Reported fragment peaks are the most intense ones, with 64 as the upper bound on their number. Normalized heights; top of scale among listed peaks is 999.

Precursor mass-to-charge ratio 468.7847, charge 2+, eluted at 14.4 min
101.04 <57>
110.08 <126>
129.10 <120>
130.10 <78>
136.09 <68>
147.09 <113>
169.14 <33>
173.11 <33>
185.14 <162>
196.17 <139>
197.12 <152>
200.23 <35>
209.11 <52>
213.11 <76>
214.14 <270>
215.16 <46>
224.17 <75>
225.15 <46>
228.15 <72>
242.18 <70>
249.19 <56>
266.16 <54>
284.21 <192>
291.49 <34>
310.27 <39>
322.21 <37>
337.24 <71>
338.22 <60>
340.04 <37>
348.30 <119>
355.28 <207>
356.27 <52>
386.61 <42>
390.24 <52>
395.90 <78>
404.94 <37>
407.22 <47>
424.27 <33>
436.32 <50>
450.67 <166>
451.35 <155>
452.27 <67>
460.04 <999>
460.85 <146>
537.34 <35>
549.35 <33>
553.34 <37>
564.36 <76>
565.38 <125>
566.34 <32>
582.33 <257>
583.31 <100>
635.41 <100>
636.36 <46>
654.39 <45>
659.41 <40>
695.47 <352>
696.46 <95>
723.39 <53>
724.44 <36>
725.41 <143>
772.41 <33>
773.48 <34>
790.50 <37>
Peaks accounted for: 147.09: y1, 284.21: y2, 582.33: y5, 695.47: y6, 348.30: y6(2+), 242.18: b2, 790.50: b7, 129.10: y1-H2O, 266.16: y2-H2O, 224.17: b2-H2O, 635.41: b6-H2O, 772.41: b7-H2O, 773.48: b7-NH3, 101.04: a1, 214.14: a2, 355.28: y3 or b3, 451.35: b4-H2O or y4-NH3, 565.38: b5-NH3 or y5-NH3, 460.04: parent-H2O(2+), 110.08: imm(H), 583.31: y5 13C, 696.46: y6 13C
Peptide: QIINIAHK
Match probability: 0.99
Mods: none
Chemical formula: C42H73N13O11
Backbone bonds with an ion: 4 of 7

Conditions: Recorded for this sample: organism: Ruminiclostridium cellulolyticum + Desulfovibrio vulgaris + Methanospirillum hungatei + Methanosaeta concilii; strain: H10 + Hildenborough + JF-1 + GP6; material: cells (quad-culture cell pellet); medium: modified VM medium with 10 g/L cellulose. Enzyme: trypsin. Instrument used: LTQ Orbitrap Elite. Fragmentation used: HCD. Low-resolution MS/MS; allow 0.5 m/z on fragment masses.